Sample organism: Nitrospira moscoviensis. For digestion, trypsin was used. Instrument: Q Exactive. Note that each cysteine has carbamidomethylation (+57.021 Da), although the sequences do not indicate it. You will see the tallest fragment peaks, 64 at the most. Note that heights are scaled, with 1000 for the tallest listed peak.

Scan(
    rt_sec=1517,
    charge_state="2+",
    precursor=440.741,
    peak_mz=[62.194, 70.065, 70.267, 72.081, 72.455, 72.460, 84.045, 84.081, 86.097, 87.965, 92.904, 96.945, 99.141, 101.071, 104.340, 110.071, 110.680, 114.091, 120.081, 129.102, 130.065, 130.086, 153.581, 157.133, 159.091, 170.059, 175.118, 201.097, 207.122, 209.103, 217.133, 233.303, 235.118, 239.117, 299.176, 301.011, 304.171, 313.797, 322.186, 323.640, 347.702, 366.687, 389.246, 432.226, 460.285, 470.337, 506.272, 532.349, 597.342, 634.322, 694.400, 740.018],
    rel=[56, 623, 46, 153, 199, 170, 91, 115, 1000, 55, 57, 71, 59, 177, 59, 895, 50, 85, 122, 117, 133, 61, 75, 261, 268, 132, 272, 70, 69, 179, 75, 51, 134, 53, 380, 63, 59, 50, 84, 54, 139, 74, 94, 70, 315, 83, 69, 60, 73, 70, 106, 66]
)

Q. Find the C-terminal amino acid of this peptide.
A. Arginine, R.

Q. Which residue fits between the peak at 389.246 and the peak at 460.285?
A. Gap of 71.039 observed, consistent with residue mass 71.037 for alanine (A).

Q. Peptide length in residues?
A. 7 residues.

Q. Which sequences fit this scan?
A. WPHAITR, very strong, 98%

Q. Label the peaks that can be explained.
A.
70.065  imm. P
86.097  imm. L/I
110.071  imm. H
159.091  imm. W
175.118  y1
207.122  int(PH-CO)
209.103  int(HA)
235.118  int(PH)
299.176  y5²⁺
322.186  int(HAI)
347.702  y6²⁺
389.246  y3
432.226  p-NH3²⁺
460.285  y4
597.342  y5
694.400  y6